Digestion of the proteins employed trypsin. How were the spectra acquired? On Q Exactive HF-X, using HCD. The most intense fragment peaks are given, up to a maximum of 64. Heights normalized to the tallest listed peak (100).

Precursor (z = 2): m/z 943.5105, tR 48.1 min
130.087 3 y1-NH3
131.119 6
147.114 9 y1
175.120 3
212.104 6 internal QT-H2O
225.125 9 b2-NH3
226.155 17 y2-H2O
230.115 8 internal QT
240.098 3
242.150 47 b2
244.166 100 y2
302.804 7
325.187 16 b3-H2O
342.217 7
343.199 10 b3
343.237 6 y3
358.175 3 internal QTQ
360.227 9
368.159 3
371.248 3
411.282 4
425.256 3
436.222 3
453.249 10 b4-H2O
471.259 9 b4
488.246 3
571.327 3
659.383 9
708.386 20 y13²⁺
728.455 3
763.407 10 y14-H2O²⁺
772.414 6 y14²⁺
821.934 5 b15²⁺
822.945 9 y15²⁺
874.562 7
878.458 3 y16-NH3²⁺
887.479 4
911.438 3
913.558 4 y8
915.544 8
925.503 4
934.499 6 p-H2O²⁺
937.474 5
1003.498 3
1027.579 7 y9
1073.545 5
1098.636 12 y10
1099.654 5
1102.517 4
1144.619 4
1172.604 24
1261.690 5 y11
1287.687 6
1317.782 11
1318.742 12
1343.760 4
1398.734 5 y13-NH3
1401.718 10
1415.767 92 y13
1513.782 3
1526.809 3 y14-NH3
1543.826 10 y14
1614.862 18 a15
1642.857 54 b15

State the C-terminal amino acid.
Lysine [K].

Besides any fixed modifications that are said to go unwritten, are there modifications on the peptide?
No reportable modification.

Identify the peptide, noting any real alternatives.
- IQTQPGYANTLREAVPK, 0.99

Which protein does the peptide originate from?
Solute carrier family 25 member 3 (Slc25a3, Q8VEM8), residues 185 to 201.

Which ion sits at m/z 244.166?
Identity of m/z 244.166: y2 - the last 2 residues (PK), charge 1+.

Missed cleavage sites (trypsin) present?
1 skipped, after R12.

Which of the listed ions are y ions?
y1, y2, y3, y8, y9, y10, y11, y13, y14 and y15.